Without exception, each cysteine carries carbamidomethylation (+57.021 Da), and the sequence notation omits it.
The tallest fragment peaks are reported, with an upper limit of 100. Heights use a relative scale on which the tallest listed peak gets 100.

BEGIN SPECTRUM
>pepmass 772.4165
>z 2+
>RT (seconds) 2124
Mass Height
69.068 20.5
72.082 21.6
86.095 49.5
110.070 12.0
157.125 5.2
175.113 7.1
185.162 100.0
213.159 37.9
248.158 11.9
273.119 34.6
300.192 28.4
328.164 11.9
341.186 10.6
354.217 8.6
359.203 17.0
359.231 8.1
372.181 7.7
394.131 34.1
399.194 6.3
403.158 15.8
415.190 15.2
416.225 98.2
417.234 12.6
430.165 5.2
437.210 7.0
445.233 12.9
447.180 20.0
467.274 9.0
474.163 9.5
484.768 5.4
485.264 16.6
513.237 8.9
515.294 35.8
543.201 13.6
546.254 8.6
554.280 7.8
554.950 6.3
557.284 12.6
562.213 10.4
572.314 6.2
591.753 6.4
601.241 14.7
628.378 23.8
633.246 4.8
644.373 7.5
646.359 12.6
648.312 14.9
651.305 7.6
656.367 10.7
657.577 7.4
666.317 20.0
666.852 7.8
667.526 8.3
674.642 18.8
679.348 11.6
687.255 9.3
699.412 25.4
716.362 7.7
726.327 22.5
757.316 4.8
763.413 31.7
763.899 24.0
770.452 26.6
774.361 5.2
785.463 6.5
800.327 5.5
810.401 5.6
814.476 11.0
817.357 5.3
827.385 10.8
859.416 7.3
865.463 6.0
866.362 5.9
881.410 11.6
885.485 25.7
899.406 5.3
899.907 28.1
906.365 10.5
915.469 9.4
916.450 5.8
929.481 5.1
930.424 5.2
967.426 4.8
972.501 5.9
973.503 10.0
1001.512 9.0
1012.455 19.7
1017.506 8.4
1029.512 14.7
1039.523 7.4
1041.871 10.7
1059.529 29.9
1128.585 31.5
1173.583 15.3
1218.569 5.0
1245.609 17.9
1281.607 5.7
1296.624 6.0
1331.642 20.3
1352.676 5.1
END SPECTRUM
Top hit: IVSANSSDAAIVGPSR
Match confidence: 90%
Lower-ranked matches: none in contention
Monoisotopic mass: 1542.8002 Da | Mass error: +11.8 ppm | Matched intensity: 51% | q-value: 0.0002 | Measured neutral mass: 1542.818 Da | Residues whose order the peaks leave open: I1-V2, P14-R16
Ions assigned: 72.082 -> imm(V); 86.095 -> imm(L/I); 185.162 -> a2; 213.159 -> b2; 273.119 -> internal-SAN; 300.192 -> b3; 341.186 -> y3-H2O; 359.203 -> y3; 399.194 -> y4-NH3; 416.225 -> y4; 485.264 -> b5; 515.294 -> y5; 572.314 -> b6; 628.378 -> y6; 699.412 -> y7; 763.413 -> parent-H2O²⁺; 763.899 -> parent-NH3²⁺; 770.452 -> y8; 774.361 -> b8; 827.385 -> b9-H2O; 885.485 -> y9; 899.406 -> b10-NH3; 916.450 -> b10; 972.501 -> y10; 1029.512 -> b11; 1059.529 -> y11; 1128.585 -> b12; 1173.583 -> y12; 1331.642 -> y14; 1352.676 -> b15-NH3

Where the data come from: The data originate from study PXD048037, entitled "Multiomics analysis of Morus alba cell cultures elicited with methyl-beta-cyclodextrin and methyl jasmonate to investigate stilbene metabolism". Origin (species): Morus alba. The sample: material: suspension culture cells; extract: total protein, phenol extraction, tryptic digest. Digest: trypsin. The instrument in this experiment was 6550 iFunnel Q-TOF LC/MS; ions were fragmented by CID.